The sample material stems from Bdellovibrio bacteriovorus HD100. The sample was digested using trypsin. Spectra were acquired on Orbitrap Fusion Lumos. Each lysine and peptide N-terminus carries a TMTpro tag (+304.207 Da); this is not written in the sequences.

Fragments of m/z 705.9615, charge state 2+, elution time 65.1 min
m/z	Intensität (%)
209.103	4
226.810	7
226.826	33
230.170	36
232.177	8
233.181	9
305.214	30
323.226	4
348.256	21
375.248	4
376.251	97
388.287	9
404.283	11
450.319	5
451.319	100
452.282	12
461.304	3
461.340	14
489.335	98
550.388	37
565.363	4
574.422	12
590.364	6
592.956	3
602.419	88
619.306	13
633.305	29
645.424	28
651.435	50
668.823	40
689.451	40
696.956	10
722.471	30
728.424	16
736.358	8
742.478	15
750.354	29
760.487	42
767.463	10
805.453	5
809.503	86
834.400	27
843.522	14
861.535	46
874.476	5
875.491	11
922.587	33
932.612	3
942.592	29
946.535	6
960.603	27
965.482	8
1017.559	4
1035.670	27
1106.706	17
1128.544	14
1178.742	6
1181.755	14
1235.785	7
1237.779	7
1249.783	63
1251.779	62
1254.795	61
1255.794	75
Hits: {"ALISATVK": 0.99}
Modified residues: only the fixed ones; Precursor error: -1.3 ppm; Matched intensity: 57%; Bonds covered: 7 of 7; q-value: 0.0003; Measured neutral mass: 1409.908 Da
Assigned peaks: cleaved tag (305.214); a1 (348.256); b1 (376.251); y1 (451.319); a2 (461.340); b2 (489.335); y2 (550.388); a3 (574.422); b3 (602.419); y3 (651.435); b4 (689.451); parent-18^2 (696.956); y4 (722.471); b5-18 (742.478); b5 (760.487); y5 (809.503); b6-18 (843.522); b6 (861.535); y6 (922.587); a7 (932.612); b7-18 (942.592); b7 (960.603); y7 (1035.670)